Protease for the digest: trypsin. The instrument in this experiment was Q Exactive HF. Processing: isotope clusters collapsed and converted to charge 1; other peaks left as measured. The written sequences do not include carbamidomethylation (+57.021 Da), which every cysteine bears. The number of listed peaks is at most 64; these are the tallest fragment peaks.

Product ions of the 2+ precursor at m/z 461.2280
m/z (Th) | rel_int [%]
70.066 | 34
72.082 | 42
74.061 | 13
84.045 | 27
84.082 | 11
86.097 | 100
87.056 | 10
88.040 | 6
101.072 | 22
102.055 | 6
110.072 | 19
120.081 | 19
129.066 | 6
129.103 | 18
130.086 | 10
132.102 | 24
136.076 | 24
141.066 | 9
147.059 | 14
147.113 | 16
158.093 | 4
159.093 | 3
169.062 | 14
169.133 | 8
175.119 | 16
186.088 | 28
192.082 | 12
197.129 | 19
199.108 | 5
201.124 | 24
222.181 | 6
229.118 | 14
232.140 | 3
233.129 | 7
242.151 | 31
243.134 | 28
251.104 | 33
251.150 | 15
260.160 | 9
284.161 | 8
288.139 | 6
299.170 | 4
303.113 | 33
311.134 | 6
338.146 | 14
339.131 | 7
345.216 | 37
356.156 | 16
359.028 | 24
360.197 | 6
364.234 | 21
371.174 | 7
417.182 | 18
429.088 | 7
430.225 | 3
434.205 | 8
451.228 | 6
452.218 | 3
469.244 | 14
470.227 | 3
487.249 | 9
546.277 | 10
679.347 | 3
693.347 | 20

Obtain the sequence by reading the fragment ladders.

Precursor at m/z 461.2280 and 2+, hence neutral mass 920.441 Da.

y series, C-terminal residue first, counted from water plus a proton (19.018):
y1 175.119: +156.101 = R
y2 232.140: +57.021 = G
y3 360.197: +128.057 = Q
y4 546.277: +186.080 = W
y5 693.347: +147.070 = F
End of the y ladder to MH+: 228.10 = tentatively D + L/I, or E + V, or M + P, or N + N, order unknown

What the steps support is [228.10]FWQGR; they leave the rest open.

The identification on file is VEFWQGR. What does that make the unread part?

VE accounts for the 228.10 gap (calc. 228.111).
Total: 920.450 Da calculated, 920.441 Da from the precursor.

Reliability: 90%
Marked peaks:
72.082  immonium V
84.045  immonium E-H2O
101.072  immonium Q
102.055  immonium E
120.081  immonium F
158.093  y1-NH3
159.093  immonium W
175.119  y1
201.124  a2
229.118  b2
232.140  y2
360.197  y3
546.277  y4
693.347  y5